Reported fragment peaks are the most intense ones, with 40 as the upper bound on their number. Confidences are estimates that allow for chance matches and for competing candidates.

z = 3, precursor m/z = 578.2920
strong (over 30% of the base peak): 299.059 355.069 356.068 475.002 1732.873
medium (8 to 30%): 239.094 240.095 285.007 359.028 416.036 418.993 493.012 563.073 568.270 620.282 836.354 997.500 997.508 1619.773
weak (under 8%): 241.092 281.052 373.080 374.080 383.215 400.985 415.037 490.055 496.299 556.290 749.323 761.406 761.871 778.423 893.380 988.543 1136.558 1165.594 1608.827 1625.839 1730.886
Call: LPADGNPAPDVSHSTVR
P(correct): 0.90
Close rivals: none close
Molecular formula: C73H117N23O26
Theoretical neutral mass: 1731.8540 Da
Mass error: +0.1 ppm
Share of listed intensity explained: 9%
Backbone bonds with an ion: 4 of 16
Measured neutral mass: 1731.854 Da
Stretches of unproven order: A3-N6, P7-A8, P9-R17
Peak identities:
ion	m/z
y(16)	1619.773
y(9)	997.508
b(6)	568.270
y(11)	1165.594
y(15)^2	761.871

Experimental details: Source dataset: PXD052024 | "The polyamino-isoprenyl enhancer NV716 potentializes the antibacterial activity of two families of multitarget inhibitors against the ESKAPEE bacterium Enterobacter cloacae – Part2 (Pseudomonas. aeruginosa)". Species of origin: Pseudomonas aeruginosa BWHPSA046. Experimental condition: strain: PAO1; material: total cell lysate; extract: streptavidin enrichment of desthiobiotin-clicked proteins. Protein cleavage by trypsin. Spectra from Q Exactive Plus. Peaks come from MaxQuant's processed lists, in which most multiply charged fragments are given as 1+.